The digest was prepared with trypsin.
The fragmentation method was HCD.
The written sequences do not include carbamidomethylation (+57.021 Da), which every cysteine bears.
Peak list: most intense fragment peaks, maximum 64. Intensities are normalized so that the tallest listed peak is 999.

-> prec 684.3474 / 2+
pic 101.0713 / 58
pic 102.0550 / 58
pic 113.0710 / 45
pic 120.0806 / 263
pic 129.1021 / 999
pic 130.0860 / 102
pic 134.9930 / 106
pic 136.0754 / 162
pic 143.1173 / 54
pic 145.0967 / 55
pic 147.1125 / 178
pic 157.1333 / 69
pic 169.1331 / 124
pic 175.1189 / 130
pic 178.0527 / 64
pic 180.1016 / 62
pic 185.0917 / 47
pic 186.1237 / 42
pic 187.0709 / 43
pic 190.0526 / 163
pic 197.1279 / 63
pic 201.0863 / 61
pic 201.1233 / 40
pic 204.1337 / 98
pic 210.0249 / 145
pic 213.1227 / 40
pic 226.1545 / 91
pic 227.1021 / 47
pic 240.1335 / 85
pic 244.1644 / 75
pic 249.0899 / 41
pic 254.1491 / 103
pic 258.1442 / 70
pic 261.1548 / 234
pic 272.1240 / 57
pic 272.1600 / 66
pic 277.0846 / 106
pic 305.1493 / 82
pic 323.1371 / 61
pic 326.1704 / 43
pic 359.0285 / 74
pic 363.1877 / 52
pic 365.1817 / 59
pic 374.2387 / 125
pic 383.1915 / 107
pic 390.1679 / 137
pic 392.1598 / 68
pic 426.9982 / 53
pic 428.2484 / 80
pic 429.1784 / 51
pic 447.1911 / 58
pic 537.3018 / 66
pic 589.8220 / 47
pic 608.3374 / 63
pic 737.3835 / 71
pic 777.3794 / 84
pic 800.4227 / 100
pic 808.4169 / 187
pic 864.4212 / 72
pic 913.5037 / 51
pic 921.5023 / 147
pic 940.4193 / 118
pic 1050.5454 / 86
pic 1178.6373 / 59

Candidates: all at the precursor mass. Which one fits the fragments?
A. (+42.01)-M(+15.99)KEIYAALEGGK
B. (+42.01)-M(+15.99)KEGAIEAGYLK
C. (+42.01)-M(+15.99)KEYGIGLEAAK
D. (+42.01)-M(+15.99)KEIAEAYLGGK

Answer: D

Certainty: 99%
Labelled peaks: 102.0550 [immonium E] | 129.1021 [y1-H2O] | 130.0860 [y1-NH3] | 136.0754 [immonium Y] | 147.1125 [y1] | 186.1237 [y2-H2O] | 190.0526 [b1] | 204.1337 [y2] | 254.1491 [b2-CH4SO] | 261.1548 [y3] | 272.1240 [int(AEA)] | 374.2387 [y4] | 383.1915 [b3-CH4SO] | 429.1784 [b3-H2O] | 447.1911 [b3] | 537.3018 [y5] | 589.8220 [y11(2+)] | 608.3374 [y6] | 737.3835 [y7] | 808.4169 [y8] | 921.5023 [y9] | 1050.5454 [y10] | 1178.6373 [y11]